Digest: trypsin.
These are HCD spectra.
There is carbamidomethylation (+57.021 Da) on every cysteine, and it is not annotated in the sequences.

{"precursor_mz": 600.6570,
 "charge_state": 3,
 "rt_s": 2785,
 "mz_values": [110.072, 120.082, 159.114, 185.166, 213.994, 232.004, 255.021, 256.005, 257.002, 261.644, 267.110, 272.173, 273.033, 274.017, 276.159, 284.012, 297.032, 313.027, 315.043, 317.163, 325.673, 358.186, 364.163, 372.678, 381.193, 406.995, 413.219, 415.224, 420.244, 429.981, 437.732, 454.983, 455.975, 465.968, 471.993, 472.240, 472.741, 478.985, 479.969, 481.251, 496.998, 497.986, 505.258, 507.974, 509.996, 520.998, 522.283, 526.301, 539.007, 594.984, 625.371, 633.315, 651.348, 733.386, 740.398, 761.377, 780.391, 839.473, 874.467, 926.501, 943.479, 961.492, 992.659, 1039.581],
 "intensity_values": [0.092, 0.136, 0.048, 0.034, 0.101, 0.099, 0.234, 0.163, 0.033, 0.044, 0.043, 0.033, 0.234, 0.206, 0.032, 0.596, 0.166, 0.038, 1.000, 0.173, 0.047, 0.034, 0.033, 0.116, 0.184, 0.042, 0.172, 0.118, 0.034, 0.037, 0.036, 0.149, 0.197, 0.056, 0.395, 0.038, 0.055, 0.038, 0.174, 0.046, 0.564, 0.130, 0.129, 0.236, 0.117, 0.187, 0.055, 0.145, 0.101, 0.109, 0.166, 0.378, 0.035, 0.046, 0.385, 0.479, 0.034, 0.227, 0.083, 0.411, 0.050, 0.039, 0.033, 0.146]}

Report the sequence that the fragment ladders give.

The precursor sits at m/z 600.6570 with charge 3+, so the neutral mass is 1798.949 Da.

y ions: C-terminus first, starting mass water plus a proton (19.018):
y2 276.159: +257.141 = a gap consistent with E + K, or R + T
y3 413.219: +137.060 = H
y4 526.301: +113.082 = L/I
y5 625.371: +99.070 = V
y6 740.398: +115.027 = D
y7 839.473: +99.075 = V
y8 926.501: +87.028 = S
y9 1039.581: +113.080 = L/I
From the final y ion to the whole peptide (MH+): 760.38 = an open gap

Take a proton (1.007) as the start and read the b series from the N-terminus:
b? 358.186: +357.179 = an open gap
b? 505.258: +147.072 = F
b? 633.315: +128.057 = Q
b? 761.377: +128.062 = Q
b? 874.467: +113.090 = L/I
b? 961.492: +87.025 = S

Partial sequence: <357.179>FQQLSVDVLH<257.141>. Any L could be I.

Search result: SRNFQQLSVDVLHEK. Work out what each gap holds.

357.179 Da is SRN, whose residues add up to 357.176.
257.141 Da is EK, whose residues add up to 257.138.
The whole peptide comes to 1798.933 Da, against 1798.949 measured.

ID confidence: confident, 99%
What each peak is: imm. H (110.072), imm. F (120.082), y2 (276.159), b5(2+) (317.163), b3 (358.186), b6-17(2+) (372.678), b6(2+) (381.193), y3 (413.219), internal LSVD (415.224), y7(2+) (420.244), b7(2+) (437.732), b8-18(2+) (472.240), b8-17(2+) (472.741), b8(2+) (481.251), b4 (505.258), y4 (526.301), precursor-17(3+) (594.984), y5 (625.371), b5 (633.315), a6 (733.386), y6 (740.398), b6 (761.377), y7 (839.473), b7 (874.467), y8 (926.501), b8-18 (943.479), b8 (961.492), y9 (1039.581)